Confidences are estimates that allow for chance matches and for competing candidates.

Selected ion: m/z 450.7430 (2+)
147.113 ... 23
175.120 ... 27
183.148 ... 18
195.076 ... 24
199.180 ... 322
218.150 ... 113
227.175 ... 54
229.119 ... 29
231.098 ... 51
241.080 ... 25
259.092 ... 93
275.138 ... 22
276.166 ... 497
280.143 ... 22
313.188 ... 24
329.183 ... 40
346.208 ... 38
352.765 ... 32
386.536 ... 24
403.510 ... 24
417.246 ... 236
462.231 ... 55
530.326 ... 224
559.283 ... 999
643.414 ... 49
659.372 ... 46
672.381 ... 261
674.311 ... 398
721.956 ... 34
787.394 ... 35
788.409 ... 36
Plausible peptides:
#1 IIDPADTR [99%]
Formula: C38H65N11O14
Calculated mass: 899.4712 Da
Error: +0.2 ppm
Cleavages seen: 6 of 7
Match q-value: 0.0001
Protein match: Methylcrotonoyl-CoA carboxylase beta chain, mitochondrial (MCCC2, Q9HCC0)
Location: 531-538
Organism: Homo sapiens
Precursor neutral mass: 899.471 Da
Stretches of unproven order: A5-D6
Peak labels: 175.120 (y1), 199.180 (a2), 227.175 (b2), 229.119 (internal ID), 276.166 (y2), 280.143 (y5 2+), 462.231 (y4), 559.283 (y5), 674.311 (y6), 787.394 (y7)

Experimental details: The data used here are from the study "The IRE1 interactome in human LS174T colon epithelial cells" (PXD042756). Origin (species): Homo sapiens. Conditions of this sample: strain: LS174T; material: colon epithelial cell line. Proteins were subjected to digestion with trypsin. The experiment used Q Exactive as its mass spectrometer. The software merged each recognised isotope cluster into one peak at charge 1.